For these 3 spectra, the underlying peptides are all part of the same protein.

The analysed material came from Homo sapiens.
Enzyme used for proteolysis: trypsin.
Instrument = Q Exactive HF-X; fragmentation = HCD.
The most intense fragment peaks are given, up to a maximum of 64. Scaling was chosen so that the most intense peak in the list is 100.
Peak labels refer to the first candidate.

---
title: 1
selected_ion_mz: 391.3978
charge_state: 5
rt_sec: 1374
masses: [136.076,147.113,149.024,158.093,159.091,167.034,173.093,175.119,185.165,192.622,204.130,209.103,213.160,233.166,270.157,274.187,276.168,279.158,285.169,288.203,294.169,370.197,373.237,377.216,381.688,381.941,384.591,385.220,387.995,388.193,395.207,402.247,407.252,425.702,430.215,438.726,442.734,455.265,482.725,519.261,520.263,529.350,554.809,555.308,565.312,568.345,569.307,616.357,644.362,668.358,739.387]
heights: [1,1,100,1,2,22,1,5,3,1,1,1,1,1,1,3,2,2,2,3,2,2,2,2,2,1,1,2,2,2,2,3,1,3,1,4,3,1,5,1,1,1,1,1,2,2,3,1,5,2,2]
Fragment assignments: y1-NH3 158.093, Imm-W 159.091, y1 175.119, y4(2+) 270.157, y2 274.187, b2 294.169, y6(2+) 370.197, y3-NH3 385.220, p-NH3(5+) 387.995, p-NH3(5+)+i 388.193, y3 402.247, b7(2+) 425.702, y7-NH3(2+) 430.215, y7(2+) 438.726, b8(2+) 482.725, y6 739.387
Call: HRWPTGDNIHAEHQVR (confidence 99%)

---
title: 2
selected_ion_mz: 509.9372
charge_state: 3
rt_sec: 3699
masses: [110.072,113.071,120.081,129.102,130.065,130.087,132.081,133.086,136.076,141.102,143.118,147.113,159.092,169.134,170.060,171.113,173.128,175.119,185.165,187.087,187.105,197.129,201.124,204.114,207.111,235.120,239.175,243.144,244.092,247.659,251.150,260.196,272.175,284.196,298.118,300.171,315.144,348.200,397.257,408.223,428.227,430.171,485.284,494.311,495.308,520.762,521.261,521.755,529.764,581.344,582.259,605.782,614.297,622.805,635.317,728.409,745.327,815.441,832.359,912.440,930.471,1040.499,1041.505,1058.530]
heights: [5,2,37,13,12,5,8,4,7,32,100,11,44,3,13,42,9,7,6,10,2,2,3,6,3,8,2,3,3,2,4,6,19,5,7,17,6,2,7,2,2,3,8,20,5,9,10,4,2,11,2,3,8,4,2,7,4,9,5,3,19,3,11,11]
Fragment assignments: Imm-H 110.072, Imm-F 120.081, y1-H2O 129.102, y1-NH3 130.087, a2 143.118, y1 147.113, Imm-W 159.092, b2 171.113, internal PH 235.120, internal QD 244.092, y4(2+) 247.659, internal HL 251.150, y2 260.196, internal LW-CO 272.175, b3 284.196, internal LW 300.171, internal WQ 315.144, internal PHL 348.200, y3 397.257, y7(2+) 408.223, internal LWQ 428.227, internal WQD 430.171, y4 494.311, y9-H2O(2+) 520.762, y9-NH3(2+) 521.261, y9(2+) 529.764, y5 581.344, y10-NH3(2+) 614.297, y10(2+) 622.805, y6 728.409, y7 815.441, y8-H2O 912.440, y8 930.471, y9-H2O 1040.499, y9-NH3 1041.505, y9 1058.530
Call: AVLWQDSFSPHLK (confidence 99%)

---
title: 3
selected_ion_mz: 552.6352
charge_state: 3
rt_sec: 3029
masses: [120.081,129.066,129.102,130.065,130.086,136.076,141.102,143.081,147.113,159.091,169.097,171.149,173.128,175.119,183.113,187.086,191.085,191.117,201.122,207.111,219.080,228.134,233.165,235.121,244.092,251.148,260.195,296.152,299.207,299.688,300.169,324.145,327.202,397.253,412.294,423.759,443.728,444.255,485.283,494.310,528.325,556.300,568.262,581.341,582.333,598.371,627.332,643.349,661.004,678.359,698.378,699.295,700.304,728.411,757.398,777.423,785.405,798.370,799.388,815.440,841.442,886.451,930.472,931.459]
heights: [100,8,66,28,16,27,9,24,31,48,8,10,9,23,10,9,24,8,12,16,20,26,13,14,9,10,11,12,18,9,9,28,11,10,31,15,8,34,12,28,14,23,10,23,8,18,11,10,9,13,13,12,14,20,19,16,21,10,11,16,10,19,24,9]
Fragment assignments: Imm-F 120.081, y1-H2O 129.102, y1-NH3 130.086, b3-H2O(2+) 141.102, y1 147.113, Imm-W 159.091, b2-NH3 183.113, y2 260.195, b3 299.207, b5(2+) 299.688, y3 397.253, b4 412.294, y4 494.310, y5 581.341, b5 598.371, y6 728.411, y7 815.440, b7 841.442, y8 930.472
Call: KAVLWQDSFSPHLK (confidence 99%)
Likely interfering peptide: HWPFMVVNDAGRPK [z=3] - b2 324.145, y5 528.325, y6 643.349, y7 757.398, b6 798.370

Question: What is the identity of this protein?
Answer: Pumilio homolog 1 (PUM1, Q14671).

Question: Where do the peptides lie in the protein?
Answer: KAVLWQDSFSPHLK (10-23), AVLWQDSFSPHLK (11-23), HRWPTGDNIHAEHQVR (108-123).

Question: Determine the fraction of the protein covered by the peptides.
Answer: That is 30 of 1186 residues, so 3%.